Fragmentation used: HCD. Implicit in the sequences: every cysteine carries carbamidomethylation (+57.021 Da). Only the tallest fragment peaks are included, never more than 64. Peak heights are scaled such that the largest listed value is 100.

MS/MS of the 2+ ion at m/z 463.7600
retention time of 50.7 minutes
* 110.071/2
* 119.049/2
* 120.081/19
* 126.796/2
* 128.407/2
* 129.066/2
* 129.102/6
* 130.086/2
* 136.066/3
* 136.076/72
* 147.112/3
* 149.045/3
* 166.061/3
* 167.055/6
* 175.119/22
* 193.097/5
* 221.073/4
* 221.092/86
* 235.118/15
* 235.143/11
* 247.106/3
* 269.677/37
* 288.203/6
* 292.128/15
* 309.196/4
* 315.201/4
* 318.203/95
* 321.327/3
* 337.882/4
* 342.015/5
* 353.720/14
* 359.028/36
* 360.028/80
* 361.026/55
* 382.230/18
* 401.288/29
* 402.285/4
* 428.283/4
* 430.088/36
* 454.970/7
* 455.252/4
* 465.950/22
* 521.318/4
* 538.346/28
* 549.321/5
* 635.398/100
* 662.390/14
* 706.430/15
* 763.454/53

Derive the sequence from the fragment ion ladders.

Precursor at m/z 463.7600 and 2+, hence neutral mass 925.505 Da.

Beginning at water plus a proton (19.018), read the y ions from the C-terminus:
y1 175.119: +156.101 = R
y2 288.203: +113.084 = L/I
y3 401.288: +113.085 = L/I
y4 538.346: +137.058 = H
y5 635.398: +97.052 = P
y6 706.430: +71.032 = A
y7 763.454: +57.024 = G
Spacing between the final y ion and MH+: 163.06 = Y

b ions: N-terminus first, starting mass one proton (1.007):
b2 221.092: +220.085 = a gap that may be G + Y (this step gives no order)
b3 292.128: +71.036 = A

The match is YGAPHLLR (calculated mass 925.513 Da). Caveat: nothing in these steps tells L from I.

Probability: 90%
Interpreted peaks: 110.071 (H immonium), 129.066 (int. GA), 136.076 (Y immonium), 175.119 (y1), 193.097 (a2), 221.092 (b2), 235.118 (int. PH), 269.677 (y4^2), 288.203 (y2), 292.128 (b3), 318.203 (y5^2), 353.720 (y6^2), 382.230 (y7^2), 401.288 (y3), 455.252 (precursor-NH3^2), 521.318 (y4-NH3), 538.346 (y4), 635.398 (y5), 706.430 (y6), 763.454 (y7)